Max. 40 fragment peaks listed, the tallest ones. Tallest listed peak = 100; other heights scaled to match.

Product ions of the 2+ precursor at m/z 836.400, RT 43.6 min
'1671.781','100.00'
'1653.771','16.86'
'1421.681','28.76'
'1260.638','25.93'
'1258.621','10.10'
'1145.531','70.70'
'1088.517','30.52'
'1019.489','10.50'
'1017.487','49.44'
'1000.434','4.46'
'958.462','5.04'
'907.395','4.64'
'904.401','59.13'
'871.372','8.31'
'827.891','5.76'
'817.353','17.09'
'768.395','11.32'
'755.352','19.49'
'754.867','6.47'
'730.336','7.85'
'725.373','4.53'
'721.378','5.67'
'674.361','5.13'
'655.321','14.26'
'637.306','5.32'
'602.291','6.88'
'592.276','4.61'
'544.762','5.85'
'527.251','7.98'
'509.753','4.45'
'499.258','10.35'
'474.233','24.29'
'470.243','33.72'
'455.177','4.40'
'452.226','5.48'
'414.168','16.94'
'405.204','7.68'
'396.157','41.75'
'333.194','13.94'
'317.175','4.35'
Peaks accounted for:
| m/z | ion |
|---|---|
| 1671.78 | precursor |
| 1145.53 | y10 |
| 904.40 | y7 |
| 1017.49 | y8 |
| 396.16 | b3-H2O |
| 470.24 | y3 |
| 1088.52 | y9 |
| 1421.68 | y12 |
| 817.35 | y6 |
| 414.17 | b3 |
| 655.32 | b6 |
| 333.19 | y2 |
| 768.40 | b7 |
| 499.26 | a4 |
| 1258.62 | y11 |
| 527.25 | b4 |
| 730.34 | y5 |
| 754.87 | y13^2 |
| 544.76 | y9^2 |
| 827.89 | precursor-NH3^2 |
| 637.31 | b6-H2O |
Candidate: YSYLGAISSEMHWK
Confidence: 0.50
Could also be: YSYLGALSSEMHWK (0.50)
Observed mass: 1670.785 Da

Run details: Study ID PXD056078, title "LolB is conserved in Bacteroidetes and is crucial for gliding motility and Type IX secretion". Species: Flavobacterium johnsoniae. Proteins were proteolysed with trypsin. Source instrument: timsTOF Pro.